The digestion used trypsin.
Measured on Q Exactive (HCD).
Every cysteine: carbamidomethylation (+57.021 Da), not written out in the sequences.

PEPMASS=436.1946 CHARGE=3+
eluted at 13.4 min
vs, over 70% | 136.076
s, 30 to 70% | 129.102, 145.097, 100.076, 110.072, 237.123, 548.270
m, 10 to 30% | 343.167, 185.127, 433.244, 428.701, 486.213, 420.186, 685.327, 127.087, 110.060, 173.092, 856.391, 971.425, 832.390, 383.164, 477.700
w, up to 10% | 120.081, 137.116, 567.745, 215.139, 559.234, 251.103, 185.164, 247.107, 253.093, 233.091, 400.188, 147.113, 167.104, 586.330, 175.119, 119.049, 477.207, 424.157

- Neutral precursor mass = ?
  (m/z − 1.00728) × 3 = 1305.562 Da.

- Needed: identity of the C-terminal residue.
  Arginine, R.

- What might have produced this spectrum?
  #1 ATYDGNHDTFR[Label:13C(6)15N(4)] - 99%

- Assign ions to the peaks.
  Y immonium = 136.076, a2 = 145.097, H immonium = 110.072, y4 = 548.270, y5(2+) = 343.167, y1 = 185.127, y3 = 433.244, y7(2+) = 428.701, y8(2+) = 486.213, y7-NH3(2+) = 420.186, y5 = 685.327, b2 = 173.092, y7 = 856.391, y8 = 971.425, y8-NH3(2+) = 477.700, F immonium = 120.081, y9(2+) = 567.745, y9-NH3(2+) = 559.234, int(HD) = 253.093, y6(2+) = 400.188, y8-H2O(2+) = 477.207, int(DGNH) = 424.157